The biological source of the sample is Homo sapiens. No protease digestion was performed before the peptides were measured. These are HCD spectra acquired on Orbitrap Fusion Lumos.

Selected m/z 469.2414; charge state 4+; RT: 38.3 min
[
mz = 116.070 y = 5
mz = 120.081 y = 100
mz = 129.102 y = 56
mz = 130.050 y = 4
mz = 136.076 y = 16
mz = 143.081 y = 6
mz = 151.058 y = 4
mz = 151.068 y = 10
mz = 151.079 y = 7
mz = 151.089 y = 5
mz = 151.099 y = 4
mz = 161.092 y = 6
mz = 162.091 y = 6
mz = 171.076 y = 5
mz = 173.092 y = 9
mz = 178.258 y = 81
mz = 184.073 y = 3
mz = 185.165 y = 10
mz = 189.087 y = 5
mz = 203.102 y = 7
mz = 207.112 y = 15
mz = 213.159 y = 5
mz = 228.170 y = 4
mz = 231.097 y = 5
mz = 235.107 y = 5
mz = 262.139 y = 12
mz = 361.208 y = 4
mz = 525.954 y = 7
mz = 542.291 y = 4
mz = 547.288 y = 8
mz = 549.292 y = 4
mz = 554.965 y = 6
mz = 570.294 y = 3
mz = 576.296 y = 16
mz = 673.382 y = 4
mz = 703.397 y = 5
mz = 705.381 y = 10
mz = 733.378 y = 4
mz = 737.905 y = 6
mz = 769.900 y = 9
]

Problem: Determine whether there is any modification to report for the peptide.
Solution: Yes, it bears oxidation on M8.

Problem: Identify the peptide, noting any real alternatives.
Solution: FSTEFQRM[Oxidation]KTLQVKD - 0.99

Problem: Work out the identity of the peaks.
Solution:
262.139 y(2) +KD
361.208 y(3) +V
703.397 y(6) +TLQ
705.381 y(11)^2+
769.900 y(12)^2+ +E
547.288 y(13)^3+ +T
576.296 y(14)^3+ +S
235.107 b(2) +FS
673.382 y(11)-CH4SO^2+
737.905 y(12)-CH4SO^2+
207.112 a(2)
120.081 imm(F)